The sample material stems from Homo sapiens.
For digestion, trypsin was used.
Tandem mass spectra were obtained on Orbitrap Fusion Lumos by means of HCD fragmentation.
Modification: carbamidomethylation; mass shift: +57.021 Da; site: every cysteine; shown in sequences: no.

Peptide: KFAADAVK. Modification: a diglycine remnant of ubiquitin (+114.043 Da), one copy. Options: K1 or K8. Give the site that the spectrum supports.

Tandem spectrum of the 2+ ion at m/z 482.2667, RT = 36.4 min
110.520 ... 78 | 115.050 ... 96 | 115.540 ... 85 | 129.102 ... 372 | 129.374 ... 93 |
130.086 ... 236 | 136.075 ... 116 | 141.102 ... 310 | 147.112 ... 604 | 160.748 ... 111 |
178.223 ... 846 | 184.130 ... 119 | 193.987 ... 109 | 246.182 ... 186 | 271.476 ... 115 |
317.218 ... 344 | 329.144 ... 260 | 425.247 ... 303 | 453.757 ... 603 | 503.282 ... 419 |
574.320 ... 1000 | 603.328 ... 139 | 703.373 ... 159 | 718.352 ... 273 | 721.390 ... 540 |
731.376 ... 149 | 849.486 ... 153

The location is K1: K[GG]FAADAVK. Compatible with y1 at 147.112, y6 at 574.320 and y7 at 721.390: K1. Not compatible: K8.

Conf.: 0.99
Peak annotations: y1 +K (147.11), y2 +V (246.18), y3 +A (317.22), y5 +AD (503.28), y6 +A (574.32), y7 +F (721.39), b6 (718.35), y1-H2O (129.10), y1-NH3 (130.09), y7-H2O (703.37), internal AADA (329.14)